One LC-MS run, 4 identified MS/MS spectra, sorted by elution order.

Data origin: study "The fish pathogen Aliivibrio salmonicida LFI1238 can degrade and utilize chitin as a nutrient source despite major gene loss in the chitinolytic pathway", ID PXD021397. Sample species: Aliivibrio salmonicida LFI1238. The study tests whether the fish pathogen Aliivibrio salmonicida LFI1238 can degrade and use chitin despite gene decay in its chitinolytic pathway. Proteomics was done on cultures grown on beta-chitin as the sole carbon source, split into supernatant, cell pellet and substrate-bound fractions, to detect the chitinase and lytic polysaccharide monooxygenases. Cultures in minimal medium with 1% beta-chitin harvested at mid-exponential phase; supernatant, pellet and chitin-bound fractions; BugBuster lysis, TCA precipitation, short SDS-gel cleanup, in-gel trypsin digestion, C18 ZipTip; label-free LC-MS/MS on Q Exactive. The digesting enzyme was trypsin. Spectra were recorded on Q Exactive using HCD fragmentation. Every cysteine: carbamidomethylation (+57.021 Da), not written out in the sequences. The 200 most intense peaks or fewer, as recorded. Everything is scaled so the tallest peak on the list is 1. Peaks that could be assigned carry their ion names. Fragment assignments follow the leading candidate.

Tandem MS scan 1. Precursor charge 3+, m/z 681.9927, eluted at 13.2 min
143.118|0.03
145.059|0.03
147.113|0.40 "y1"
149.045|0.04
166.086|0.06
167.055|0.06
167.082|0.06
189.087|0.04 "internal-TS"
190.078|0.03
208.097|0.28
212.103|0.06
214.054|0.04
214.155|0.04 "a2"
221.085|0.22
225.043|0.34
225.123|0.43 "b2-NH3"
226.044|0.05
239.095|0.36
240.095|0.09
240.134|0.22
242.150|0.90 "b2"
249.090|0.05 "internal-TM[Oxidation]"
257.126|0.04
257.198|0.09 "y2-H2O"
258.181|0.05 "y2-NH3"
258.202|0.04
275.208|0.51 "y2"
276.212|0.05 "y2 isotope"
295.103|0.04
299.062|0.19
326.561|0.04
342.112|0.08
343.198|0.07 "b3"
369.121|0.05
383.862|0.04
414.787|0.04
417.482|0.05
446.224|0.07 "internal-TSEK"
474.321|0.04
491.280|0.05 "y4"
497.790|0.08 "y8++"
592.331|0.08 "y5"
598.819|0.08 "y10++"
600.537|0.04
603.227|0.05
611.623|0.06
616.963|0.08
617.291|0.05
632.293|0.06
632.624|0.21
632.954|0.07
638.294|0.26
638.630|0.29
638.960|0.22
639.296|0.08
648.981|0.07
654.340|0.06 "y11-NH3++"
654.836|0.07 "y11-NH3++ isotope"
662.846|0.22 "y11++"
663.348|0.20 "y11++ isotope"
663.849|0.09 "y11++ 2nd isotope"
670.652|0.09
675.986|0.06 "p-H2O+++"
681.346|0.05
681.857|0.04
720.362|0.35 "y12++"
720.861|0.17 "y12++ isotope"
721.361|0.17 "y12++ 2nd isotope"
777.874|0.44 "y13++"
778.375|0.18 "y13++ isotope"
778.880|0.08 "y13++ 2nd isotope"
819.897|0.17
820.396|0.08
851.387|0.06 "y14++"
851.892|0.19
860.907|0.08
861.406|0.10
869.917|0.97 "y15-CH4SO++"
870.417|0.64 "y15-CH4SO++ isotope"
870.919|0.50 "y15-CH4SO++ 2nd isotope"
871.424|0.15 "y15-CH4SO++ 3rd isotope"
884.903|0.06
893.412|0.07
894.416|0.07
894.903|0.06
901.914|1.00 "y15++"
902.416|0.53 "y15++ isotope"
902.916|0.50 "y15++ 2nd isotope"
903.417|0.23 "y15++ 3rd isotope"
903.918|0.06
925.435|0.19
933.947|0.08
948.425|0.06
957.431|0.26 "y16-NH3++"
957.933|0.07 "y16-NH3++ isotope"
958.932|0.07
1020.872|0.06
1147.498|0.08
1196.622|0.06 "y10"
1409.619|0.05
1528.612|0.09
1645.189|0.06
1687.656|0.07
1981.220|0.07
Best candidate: IQTM[Oxidation]DDQSDRFVTSEKK
Chance of being right: 99%
Elemental formula: C84H138N24O33S
Calculated monoisotopic mass: 2042.9579 Da
Taxon: Aliivibrio salmonicida
Residues the ladder does not order: I1-Q2, S8-D9, R10-V12, S14-E15

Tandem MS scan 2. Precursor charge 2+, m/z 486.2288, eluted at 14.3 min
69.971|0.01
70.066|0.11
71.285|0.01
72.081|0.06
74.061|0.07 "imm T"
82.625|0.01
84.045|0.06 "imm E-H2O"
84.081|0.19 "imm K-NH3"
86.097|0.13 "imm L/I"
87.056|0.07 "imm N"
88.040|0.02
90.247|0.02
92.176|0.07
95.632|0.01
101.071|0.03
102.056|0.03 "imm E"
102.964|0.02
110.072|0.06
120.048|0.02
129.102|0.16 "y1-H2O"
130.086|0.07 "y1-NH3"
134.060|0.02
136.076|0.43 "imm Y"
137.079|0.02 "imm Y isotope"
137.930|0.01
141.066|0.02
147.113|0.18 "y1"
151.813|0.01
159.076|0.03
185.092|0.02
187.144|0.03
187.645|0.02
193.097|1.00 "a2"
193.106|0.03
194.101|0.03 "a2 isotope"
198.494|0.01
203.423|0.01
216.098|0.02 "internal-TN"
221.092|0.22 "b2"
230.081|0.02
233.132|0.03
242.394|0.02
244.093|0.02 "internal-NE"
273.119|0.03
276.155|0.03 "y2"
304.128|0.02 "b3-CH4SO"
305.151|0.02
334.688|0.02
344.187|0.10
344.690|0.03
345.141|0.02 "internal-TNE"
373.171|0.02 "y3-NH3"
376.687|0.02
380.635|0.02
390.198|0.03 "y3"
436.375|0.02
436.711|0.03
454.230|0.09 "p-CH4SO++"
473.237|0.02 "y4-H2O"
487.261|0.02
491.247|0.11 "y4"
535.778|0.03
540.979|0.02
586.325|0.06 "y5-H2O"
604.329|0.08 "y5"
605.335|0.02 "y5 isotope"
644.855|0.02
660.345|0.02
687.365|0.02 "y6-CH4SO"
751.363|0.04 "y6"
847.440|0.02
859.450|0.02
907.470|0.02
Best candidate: GYM[Oxidation]LTNEK
Chance of being right: 99%
Elemental formula: C41H66N10O15S
Calculated monoisotopic mass: 970.4430 Da
Taxon: Aliivibrio salmonicida
Residues the ladder does not order: G1-Y2

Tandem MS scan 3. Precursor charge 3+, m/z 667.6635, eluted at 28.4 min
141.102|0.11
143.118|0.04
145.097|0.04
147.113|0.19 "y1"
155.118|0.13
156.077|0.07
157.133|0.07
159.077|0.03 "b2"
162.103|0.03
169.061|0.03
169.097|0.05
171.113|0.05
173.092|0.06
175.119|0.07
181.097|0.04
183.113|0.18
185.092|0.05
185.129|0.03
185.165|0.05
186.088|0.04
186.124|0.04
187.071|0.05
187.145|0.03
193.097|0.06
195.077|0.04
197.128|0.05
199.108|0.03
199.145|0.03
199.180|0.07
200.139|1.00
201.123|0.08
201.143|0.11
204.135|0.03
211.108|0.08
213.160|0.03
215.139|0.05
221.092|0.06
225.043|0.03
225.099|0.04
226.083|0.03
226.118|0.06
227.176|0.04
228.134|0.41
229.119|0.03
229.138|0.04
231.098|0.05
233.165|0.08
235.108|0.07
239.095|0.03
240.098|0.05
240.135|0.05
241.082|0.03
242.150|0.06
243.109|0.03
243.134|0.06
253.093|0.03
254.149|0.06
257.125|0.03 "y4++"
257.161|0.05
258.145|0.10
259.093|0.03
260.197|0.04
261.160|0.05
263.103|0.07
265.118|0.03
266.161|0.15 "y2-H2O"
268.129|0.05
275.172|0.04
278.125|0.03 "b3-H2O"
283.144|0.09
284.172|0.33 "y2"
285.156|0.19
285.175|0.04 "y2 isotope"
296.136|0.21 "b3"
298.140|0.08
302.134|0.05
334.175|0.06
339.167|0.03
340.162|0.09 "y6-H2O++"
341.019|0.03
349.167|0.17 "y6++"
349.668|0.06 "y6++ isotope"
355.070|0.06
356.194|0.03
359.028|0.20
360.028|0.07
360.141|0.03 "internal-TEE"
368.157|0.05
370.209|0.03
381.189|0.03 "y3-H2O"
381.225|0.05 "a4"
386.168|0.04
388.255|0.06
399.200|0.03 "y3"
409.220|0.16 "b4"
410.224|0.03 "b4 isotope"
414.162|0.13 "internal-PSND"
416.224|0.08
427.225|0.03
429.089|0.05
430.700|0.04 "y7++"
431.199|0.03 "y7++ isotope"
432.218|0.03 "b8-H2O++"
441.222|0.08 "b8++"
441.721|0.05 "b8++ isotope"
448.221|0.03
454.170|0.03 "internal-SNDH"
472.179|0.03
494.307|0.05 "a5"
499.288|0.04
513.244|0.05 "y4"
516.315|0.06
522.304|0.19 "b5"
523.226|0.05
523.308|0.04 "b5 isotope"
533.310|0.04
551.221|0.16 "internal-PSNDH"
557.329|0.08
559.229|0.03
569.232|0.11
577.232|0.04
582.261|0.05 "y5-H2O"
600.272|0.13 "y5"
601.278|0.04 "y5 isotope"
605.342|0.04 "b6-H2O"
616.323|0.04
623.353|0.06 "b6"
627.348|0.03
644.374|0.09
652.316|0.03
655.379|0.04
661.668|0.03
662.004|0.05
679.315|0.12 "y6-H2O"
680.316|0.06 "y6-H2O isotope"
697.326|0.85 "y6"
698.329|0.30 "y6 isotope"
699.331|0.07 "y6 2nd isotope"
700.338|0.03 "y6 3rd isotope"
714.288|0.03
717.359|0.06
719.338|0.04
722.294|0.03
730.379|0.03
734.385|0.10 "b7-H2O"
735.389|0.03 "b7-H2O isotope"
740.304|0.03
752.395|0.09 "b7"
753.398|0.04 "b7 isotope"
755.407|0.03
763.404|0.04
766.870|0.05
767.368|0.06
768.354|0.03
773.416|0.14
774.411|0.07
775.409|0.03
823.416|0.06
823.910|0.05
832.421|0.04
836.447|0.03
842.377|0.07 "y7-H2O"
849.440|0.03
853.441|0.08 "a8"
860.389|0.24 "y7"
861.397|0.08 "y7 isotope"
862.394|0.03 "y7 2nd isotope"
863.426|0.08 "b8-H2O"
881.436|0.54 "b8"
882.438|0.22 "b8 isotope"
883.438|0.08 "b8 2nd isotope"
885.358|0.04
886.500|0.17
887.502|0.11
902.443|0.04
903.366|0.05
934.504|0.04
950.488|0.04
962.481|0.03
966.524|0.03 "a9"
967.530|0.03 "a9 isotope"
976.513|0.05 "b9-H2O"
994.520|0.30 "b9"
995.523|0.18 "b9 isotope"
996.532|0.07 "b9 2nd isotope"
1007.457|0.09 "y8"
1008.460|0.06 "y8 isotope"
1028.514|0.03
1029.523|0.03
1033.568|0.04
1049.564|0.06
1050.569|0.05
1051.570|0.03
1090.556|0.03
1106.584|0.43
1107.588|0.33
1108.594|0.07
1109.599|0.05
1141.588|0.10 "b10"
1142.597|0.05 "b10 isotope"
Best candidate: TGHLITEELFYPSNDHK
Chance of being right: 99%
Elemental formula: C90H133N23O29
Calculated monoisotopic mass: 1999.9640 Da
Taxon: Aliivibrio salmonicida
Residues the ladder does not order: T1-G2
Probable second peptide in the scan: EYFHYYPTGQCPAELK, charge 3, m/z 668.31; its peaks: y2 260.20, y5 557.33, y6 717.36, b5 740.30, y8 902.44, b6 903.37

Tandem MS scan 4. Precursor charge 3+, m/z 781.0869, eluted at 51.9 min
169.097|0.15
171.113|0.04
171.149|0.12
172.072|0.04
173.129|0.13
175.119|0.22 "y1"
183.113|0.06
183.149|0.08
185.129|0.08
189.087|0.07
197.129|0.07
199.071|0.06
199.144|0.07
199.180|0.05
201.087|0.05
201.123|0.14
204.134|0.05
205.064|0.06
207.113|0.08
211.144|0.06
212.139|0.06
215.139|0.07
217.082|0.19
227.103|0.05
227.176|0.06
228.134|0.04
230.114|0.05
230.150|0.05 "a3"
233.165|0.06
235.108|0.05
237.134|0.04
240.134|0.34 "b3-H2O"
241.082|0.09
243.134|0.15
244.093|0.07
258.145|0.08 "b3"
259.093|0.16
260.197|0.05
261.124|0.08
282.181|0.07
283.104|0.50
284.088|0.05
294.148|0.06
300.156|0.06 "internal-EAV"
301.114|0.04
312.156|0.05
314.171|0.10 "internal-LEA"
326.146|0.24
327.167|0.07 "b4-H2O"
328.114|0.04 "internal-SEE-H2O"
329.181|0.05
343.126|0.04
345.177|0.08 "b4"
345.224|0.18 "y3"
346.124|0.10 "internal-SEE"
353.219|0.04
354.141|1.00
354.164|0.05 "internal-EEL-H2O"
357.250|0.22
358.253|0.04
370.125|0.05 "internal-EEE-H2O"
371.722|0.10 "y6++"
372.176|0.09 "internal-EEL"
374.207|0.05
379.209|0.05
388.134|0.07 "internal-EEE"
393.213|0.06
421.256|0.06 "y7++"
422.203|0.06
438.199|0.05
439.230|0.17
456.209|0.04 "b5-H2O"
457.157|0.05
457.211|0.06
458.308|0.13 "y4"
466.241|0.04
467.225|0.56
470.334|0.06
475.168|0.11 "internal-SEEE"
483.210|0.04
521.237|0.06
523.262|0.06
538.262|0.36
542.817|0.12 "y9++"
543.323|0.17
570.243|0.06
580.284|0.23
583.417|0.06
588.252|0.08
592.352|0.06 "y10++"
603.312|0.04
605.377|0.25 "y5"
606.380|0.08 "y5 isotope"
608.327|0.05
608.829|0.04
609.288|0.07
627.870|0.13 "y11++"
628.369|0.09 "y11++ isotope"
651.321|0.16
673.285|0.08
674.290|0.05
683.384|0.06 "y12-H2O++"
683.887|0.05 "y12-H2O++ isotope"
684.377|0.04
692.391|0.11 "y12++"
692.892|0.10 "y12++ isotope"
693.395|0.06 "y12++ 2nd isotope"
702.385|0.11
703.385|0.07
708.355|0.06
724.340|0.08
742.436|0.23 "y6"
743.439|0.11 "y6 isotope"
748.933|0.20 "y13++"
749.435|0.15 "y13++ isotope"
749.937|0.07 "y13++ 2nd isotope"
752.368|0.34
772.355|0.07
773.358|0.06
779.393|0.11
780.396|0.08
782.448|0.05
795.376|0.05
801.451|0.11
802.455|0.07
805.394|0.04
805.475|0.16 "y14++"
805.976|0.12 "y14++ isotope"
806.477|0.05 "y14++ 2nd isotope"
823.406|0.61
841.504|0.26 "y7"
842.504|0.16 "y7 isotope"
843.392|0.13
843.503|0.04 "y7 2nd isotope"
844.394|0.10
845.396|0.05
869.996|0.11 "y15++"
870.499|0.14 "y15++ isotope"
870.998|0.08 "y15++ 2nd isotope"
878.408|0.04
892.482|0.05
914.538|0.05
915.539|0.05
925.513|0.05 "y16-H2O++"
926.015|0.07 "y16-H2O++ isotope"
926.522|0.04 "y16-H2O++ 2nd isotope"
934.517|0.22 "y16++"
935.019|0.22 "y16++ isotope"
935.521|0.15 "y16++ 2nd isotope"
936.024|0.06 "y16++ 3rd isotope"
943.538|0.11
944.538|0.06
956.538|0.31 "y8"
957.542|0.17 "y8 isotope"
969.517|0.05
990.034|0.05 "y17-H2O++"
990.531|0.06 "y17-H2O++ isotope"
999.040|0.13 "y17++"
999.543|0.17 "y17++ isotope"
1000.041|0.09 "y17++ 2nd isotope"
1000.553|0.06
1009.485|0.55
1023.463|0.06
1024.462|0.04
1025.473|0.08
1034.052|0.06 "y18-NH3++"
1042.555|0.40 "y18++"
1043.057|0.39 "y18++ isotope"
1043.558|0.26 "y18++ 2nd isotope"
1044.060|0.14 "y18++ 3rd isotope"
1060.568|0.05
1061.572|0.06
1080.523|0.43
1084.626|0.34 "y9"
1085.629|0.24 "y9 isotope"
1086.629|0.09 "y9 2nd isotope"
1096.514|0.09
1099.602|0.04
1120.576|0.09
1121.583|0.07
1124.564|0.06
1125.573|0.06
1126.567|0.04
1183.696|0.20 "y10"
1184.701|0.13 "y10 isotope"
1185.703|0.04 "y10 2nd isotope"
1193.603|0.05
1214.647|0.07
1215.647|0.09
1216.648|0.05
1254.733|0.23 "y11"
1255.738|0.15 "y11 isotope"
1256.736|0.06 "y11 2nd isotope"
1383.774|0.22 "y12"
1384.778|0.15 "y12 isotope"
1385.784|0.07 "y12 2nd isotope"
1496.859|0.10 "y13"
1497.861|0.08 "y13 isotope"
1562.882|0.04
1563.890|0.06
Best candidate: GSLSEEELLEAVKDVHFIGLR
Chance of being right: 99%
Elemental formula: C104H169N27O34
Calculated monoisotopic mass: 2340.2325 Da
Taxon: Aliivibrio salmonicida
Residues the ladder does not order: G1-L3, G19-L20